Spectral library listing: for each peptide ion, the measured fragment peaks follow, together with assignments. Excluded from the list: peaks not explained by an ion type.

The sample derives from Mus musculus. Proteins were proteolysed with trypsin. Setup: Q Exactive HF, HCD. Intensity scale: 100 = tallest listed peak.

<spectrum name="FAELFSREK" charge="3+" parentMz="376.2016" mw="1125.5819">
<mass_to_charge>779.44 666.35 648.35 519.29 490.27 445.74 390.22 348.19 333.68 219.11 191.12 147.11 130.09 129.10 120.08 102.06</mass_to_charge>
<height>10 21 2 13 5 12 5 3 6 6 14 19 11 22 100 19</height>
<ann>"y6" "y5" "y5-H2O" "y4" "y8++" "y7-H2O++" "y6++" "internal LFS" "y5++" "b2" "a2" "y1" "y1-NH3" "y1-H2O" "Imm-F" "Imm-E"</ann>
</spectrum>
How sure: confident

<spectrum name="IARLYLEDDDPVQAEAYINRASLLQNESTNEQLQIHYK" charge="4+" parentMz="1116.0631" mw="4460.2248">
<mass_to_charge>1467.25 1431.74 1429.72 1400.71 1367.20 1365.70 1360.68 1331.67 1309.16 1252.63 1204.59 1172.60 1089.56 1058.54 929.52 801.46 800.40 688.37 651.32 602.79 586.81 560.32 447.24 325.19 310.18 147.11 101.07</mass_to_charge>
<height>18 22 17 33 29 48 25 18 22 20 100 22 20 18 20 20 15 21 41 21 18 30 46 15 32 19 17</height>
<ann>"y25++" "y24++" "b25++" "b12" "y23++" "b24++" "y11" "y22++" "b23++" "b22++" "b10" "y9" "b9" "y18++" "y7" "y6" "b14++" "y5" "b11++" "b10++" "y9++" "y4" "y3" "internal PVQ" "y2" "y1" "Imm-Q"</ann>
</spectrum>
How sure: confident

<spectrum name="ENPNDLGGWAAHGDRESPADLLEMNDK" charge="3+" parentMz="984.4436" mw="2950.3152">
<mass_to_charge>1354.63 1306.09 1249.07 1191.57 1145.54 1135.02 1126.51 1106.51 1078.00 978.77 978.44 977.46 949.44 913.92 903.42 862.43 845.39 759.36 683.30 666.28 636.26 553.19 552.20 507.22 440.21 376.18 327.13 262.14 244.09 226.08 212.10 184.11 147.11 130.09 129.10 110.07 102.06</mass_to_charge>
<height>25 9 20 32 8 80 10 22 9 37 18 5 17 18 100 20 21 8 6 8 12 10 16 16 10 10 49 7 21 21 19 7 16 7 10 14 8</height>
<ann>"y25++" "y24++" "y23++" "y22++" "y10" "y21++" "y21-NH3++" "y20++" "y19++" "precursor-NH3+++" "precursor-H2O+++" "y8" "y17++" "y16++" "y25+++" "y7" "y15++" "y13++" "b6" "b6-NH3" "y5" "b5-NH3" "b5-H2O" "y4" "internal PNDL" "y3" "internal PND" "y2" "b2" "b2-H2O" "internal NP" "internal NP-CO" "y1" "y1-NH3" "y1-H2O" "Imm-H" "a1"</ann>
</spectrum>
How sure: confident